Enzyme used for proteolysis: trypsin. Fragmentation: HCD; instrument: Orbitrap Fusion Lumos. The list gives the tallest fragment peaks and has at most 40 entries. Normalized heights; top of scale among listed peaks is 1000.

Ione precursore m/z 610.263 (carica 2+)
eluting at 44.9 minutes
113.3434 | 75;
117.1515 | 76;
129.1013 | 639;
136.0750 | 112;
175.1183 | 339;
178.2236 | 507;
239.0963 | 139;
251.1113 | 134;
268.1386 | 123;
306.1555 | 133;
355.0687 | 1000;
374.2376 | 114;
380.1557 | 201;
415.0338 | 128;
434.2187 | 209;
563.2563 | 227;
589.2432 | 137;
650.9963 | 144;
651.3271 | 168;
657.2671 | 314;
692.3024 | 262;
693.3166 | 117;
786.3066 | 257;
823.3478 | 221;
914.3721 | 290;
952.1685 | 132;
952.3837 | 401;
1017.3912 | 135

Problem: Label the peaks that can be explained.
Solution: 175.12 is y1; 306.16 is y2; 434.22 is y3; 563.26 is y4; 692.30 is y5; 823.35 is y6; 952.38 is y7; 268.14 is b2; 657.27 is b5; 786.31 is b6; 914.37 is b7; 251.11 is b2-17; 380.16 is b3-17

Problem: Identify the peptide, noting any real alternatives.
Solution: (pyro)-QREMEEQMR
Assignment confidence: confident, 99%